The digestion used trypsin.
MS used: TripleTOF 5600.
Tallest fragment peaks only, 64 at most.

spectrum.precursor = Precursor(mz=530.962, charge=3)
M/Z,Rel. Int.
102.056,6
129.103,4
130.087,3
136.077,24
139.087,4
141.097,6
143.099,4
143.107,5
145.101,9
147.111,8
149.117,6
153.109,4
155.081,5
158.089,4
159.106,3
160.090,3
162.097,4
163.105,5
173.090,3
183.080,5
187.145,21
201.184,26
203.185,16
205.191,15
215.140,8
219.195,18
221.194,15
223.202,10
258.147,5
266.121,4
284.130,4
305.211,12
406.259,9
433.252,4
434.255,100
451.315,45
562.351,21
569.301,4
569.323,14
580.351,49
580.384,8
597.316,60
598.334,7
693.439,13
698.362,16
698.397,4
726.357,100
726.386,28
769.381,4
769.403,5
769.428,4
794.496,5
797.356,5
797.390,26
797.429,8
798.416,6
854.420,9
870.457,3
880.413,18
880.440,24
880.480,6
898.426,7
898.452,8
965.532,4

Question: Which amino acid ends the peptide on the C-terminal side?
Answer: Lysine, written K.

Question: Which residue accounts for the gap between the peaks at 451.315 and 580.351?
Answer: The gap comes to 129.036. The residue that fits is glutamate (E), residue mass 129.043.

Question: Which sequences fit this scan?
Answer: {"[iTRAQ8plex]-EYEATLEK[iTRAQ8plex]": "99%"}

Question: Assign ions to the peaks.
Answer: 136.077 Y immonium | 155.081 int. AT-H2O | 173.090 int. AT | 215.140 int. TL | 305.211 whole tag | 406.259 a1 | 434.255 b1 | 451.315 y1 | 562.351 y2-H2O | 569.323 a2 | 580.351 y2 | 597.316 b2 | 693.439 y3 | 698.362 a3 | 726.357 b3 | 769.403 a4 | 794.496 y4 | 797.390 b4 | 880.440 b5-H2O | 898.452 b5

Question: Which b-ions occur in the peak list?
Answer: b1, b2, b3, b4 and b5.